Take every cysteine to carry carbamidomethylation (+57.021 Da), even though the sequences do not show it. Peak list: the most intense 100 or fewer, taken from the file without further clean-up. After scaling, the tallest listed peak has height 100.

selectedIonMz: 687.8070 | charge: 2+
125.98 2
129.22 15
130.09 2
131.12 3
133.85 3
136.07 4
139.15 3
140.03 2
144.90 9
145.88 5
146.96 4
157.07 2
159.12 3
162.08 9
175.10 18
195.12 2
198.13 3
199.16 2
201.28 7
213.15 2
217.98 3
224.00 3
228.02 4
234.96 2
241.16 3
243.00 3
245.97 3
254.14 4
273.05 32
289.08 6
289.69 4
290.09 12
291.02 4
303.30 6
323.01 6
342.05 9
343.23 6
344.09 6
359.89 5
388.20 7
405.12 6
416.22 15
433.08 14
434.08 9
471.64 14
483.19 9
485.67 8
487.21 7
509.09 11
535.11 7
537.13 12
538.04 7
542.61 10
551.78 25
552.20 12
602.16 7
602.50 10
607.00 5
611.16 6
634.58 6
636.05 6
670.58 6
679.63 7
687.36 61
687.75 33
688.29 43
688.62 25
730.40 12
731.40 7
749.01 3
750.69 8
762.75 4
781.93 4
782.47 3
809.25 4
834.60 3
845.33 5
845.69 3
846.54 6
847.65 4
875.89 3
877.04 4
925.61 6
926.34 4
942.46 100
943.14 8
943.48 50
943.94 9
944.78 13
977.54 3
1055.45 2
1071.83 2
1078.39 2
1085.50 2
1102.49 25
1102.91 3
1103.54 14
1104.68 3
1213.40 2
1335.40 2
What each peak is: y_1 +R 175.10 | y_2 +Q 303.30 | y_3 +L 416.22 | y_5 +AD 602.50 | y_6 +Q 730.40 | y_7 +D 845.33 | y_8 +P 942.46 | y_8++ 471.64 | y_9 +C 1102.49 | y_9++ 551.78 | b_3 +SGQ 273.05 | b_4 +C 433.08 | y_1-H2O 157.07 | y_9-NH3 1085.50 | b_10-NH3 1055.45 | a_4 405.12 | y_6 iso1 731.40
Candidate peptides:
- SGQCPDQADLQR | 99%
Modified residues: only the fixed ones
Chemical formula: C53H87N19O22S
Monoisotopic mass: 1373.5994 Da
Backbone bonds with an ion: 8 of 11
Order not fixed by the main ion series: S1-Q3, A8-D9

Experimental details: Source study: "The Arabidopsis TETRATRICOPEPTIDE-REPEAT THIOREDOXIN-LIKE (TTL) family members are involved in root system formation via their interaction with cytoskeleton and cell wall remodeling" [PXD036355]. The sample analysed here came from Arabidopsis thaliana. The sample: material: seedlings (2-week-old); extract: anti-GFP immunoprecipitate. The proteins were cleaved with trypsin. The instrument used was Orbitrap Fusion. Expect fragment mass errors of up to 0.5 m/z.